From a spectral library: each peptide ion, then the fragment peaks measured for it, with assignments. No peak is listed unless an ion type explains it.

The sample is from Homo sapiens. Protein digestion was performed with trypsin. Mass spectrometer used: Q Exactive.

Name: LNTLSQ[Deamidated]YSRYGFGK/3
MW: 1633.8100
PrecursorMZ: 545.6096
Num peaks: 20
187.143 73 internal-TL-CO
204.134 29 y2
211.107 29 b2-NH3
215.139 6 internal-TL
228.133 63 b2
311.170 14 b3-H2O
329.180 6 b3
489.244 31 y8++
597.280 100 y10++
653.823 37 y11++
695.339 6 y12-H2O++
704.346 52 y12++
752.366 6 y13-H2O++
752.860 30 y13-NH3++
753.360 37 y13-NH3++ isotope
761.366 14 y13++
814.416 21 y7
977.481 47 y8
1106.523 6 y9
1193.557 85 y10
Confidence in the match: near certain, 99%

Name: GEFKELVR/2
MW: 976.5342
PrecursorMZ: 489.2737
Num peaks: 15
159.076 19 a2
175.118 27 y1
187.071 18 b2
274.186 4 y2
276.169 13 internal-FK
314.194 2 y5-NH3++
322.706 14 y5++
387.269 27 y3
396.241 43 y6++
451.757 7 y7-H2O++
480.266 2 prec-H2O++
498.301 3 y4-H2O
516.312 100 y4
644.406 53 y5
791.475 39 y6
Confidence in the match: near certain, 99%

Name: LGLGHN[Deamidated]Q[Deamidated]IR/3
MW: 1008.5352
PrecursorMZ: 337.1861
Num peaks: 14
143.117 43 a2
167.092 17 internal-GH-CO
171.112 12 b2
175.118 20 y1
195.087 23 internal-GH
288.202 64 y2
335.168 54 y5++
363.679 64 y6++
417.244 43 y3
420.220 16 y7++
448.732 62 y8++
532.271 100 y4
669.330 6 y5
726.350 36 y6
Confidence in the match: near certain, 99%